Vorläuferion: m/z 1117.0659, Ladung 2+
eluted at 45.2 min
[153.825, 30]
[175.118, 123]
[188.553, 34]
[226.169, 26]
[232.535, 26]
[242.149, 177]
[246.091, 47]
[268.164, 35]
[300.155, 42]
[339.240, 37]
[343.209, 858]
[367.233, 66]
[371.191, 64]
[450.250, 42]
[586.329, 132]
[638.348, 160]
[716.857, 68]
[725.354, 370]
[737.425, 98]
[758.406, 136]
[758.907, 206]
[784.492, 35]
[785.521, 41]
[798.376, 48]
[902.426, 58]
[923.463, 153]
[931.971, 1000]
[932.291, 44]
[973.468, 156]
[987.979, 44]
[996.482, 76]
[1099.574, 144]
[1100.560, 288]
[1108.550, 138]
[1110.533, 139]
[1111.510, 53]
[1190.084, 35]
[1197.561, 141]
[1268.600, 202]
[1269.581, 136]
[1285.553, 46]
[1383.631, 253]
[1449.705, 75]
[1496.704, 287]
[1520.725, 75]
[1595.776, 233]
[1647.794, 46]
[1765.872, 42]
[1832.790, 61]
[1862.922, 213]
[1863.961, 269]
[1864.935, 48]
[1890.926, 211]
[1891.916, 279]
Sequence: AGIEPGIVIDASHANSDKDPAR [high, 99%]
Modified residues: none; Elemental formula: C94H153N29O34; Calculated monoisotopic mass: 2232.1135 Da; Share of listed intensity explained: 70%; Backbone bonds with an ion: 14 of 21; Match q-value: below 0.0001; Protein match: Phospho-2-dehydro-3-deoxyheptonate aldolase (Pden_4791, A1BBF8); Protein positions: 270-291; Organism: Paracoccus denitrificans; Precursor neutral mass: 2232.117 Da; Residues whose order the peaks leave open: A1-I3, G6-I7, N15-D17, K18-D19, P20-A21
Fragment ions:
- 931.97: y18++
- 343.21: y3+
- 1496.70: y14+
- 1891.92: b19+ 13C
- 1383.63: y13+
- 1595.78: y15+
- 1862.92: y18+
- 1890.93: b19+
- 1268.60: y12+
- 242.15: b3+
- 638.35: b7+
- 973.47: y9+
- 923.46: y18-NH3++
- 1197.56: y11+
- 1110.53: y10+
- 1108.55: precursor-NH3++
- 586.33: y5+
- 175.12: y1+
- 737.43: b8+
- 996.48: y19++
- 367.23: int. PGIV
- 371.19: b4+
- 902.43: y8+
- 798.38: y15++
- 1647.79: b17+
- 987.98: y19-NH3++
- 1765.87: y17+
- 300.16: int. GIE
- 268.16: int. PGI

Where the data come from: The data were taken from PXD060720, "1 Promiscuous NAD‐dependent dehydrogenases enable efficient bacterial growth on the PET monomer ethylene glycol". Biological source: Paracoccus denitrificans SD1. Conditions of this sample: material: cells. Proteolysis was carried out with trypsin. MS2 spectra: HCD, acquired on Orbitrap Exploris 480.